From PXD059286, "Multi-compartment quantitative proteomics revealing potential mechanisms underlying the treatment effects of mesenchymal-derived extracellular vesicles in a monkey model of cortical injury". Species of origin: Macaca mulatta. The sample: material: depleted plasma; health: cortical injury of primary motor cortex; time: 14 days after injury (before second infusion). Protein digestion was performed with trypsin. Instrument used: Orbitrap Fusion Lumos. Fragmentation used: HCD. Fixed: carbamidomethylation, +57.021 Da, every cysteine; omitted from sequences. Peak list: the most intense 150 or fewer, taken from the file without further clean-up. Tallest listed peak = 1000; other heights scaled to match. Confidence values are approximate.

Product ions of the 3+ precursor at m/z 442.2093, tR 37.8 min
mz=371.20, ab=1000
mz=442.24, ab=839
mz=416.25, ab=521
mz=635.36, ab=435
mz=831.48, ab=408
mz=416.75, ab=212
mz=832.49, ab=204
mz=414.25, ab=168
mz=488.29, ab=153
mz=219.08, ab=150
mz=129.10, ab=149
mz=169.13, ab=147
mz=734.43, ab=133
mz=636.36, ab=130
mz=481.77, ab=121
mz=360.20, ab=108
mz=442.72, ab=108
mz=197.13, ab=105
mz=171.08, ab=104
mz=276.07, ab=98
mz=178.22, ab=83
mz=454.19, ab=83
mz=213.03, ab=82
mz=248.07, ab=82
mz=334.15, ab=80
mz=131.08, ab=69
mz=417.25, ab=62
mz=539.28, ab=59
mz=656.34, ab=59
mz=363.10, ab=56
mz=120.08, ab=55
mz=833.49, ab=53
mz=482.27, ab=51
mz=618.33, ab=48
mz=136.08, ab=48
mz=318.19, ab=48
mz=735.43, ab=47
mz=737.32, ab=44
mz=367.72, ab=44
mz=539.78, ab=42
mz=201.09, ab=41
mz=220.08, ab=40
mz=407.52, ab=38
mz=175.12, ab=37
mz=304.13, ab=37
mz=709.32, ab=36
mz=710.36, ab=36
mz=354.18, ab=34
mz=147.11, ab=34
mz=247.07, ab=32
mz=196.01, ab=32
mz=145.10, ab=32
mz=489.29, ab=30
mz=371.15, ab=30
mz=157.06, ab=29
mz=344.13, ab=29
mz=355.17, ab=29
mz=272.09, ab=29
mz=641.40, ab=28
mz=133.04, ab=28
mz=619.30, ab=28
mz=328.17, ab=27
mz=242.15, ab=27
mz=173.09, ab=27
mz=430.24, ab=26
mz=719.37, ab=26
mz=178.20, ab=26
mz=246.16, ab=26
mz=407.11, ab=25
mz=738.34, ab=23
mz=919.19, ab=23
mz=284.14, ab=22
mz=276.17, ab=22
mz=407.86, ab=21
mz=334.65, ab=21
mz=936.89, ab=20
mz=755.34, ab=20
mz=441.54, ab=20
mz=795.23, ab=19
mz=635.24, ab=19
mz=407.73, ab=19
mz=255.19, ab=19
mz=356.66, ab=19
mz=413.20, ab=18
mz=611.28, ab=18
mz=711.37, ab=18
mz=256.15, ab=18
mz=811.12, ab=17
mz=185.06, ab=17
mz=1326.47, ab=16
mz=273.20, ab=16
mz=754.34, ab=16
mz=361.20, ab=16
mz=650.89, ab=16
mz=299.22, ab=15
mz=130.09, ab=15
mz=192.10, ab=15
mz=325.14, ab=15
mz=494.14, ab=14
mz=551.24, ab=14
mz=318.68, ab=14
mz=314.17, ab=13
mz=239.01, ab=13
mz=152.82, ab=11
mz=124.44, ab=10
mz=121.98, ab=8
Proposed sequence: SCDMPVFKNAR
Certainty: 0.99
Runners-up: none close
Modifications: only the fixed ones
Calculated mass: 1323.6064 Da
Explained intensity: 43%
Bond coverage: 10 of 10
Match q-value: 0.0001
Neutral mass: 1323.606 Da
Stretches of unproven order: none
Fragment ions: 120.08 = Imm-F, 133.04 = Imm-C(cam), 175.12 = y1, 220.08 = a2, 246.16 = y2, 248.07 = b2, 318.19 = y5^2, 328.17 = MPV internal, 344.13 = DMP internal, 360.20 = y3, 361.20 = y3 iso1, 363.10 = b3, 367.72 = y6^2, 407.11 = CDM internal, 407.73 = y7-17^2, 413.20 = y10^3, 416.25 = y7^2, 416.75 = y7^2 iso1, 417.25 = y7^2 iso2, 481.77 = y8^2, 482.27 = y8^2 iso1, 488.29 = y4, 489.29 = y4 iso1, 494.14 = b4, 539.28 = y9^2, 539.78 = y9^2 iso1, 618.33 = y5-17, 619.30 = y10^2, 635.36 = y5, 636.36 = y5 iso1, 734.43 = y6, 735.43 = y6 iso1, 831.48 = y7, 832.49 = y7 iso1, 833.49 = y7 iso2